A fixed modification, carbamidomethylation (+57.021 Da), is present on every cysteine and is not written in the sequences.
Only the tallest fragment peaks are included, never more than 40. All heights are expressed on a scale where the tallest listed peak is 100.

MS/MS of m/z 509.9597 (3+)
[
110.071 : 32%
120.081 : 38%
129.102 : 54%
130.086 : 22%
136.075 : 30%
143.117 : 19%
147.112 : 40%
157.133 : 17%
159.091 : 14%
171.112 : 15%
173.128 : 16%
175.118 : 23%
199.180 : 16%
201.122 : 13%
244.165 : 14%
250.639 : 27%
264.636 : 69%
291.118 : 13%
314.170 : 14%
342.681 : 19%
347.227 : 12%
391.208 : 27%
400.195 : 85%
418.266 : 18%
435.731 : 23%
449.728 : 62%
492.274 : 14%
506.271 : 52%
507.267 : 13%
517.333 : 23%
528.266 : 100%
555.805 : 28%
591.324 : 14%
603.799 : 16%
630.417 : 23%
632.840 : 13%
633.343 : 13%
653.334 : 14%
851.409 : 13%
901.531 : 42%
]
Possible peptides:
  RYAHVGDVIVATVK (prob. 99%)
Elemental formula: C69H114N20O19; Calculated monoisotopic mass: 1526.8569 Da; Precursor error: +0.2 ppm; Explained intensity: 76%; Stretches of unproven order: R1-A3, T12-V13
Fragment annotation: 110.07 = Imm-H, 129.10 = y(1)-H2O, 130.09 = y(1)-NH3, 136.08 = Imm-Y, 143.12 = int VA-CO, 147.11 = y(1), 171.11 = int VA, 201.12 = y(4)-NH3++, 264.64 = b(4)++, 314.17 = b(5)++, 342.68 = b(6)++, 347.23 = y(3), 391.21 = b(3), 400.20 = b(7)++, 418.27 = y(4), 449.73 = b(8)++, 506.27 = b(9)++, 517.33 = y(5), 528.27 = b(4), 555.81 = b(10)++, 591.32 = b(11)++, 630.42 = y(6), 632.84 = b(12)-H2O++, 633.34 = b(12)-H2O++ isotope, 901.53 = y(9)

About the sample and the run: Recorded for this sample: organism: Synechococcus; treatment: cyanophage infection. The sample was digested using trypsin. The peptide ions were fragmented by HCD; the mass spectrometer was Q Exactive.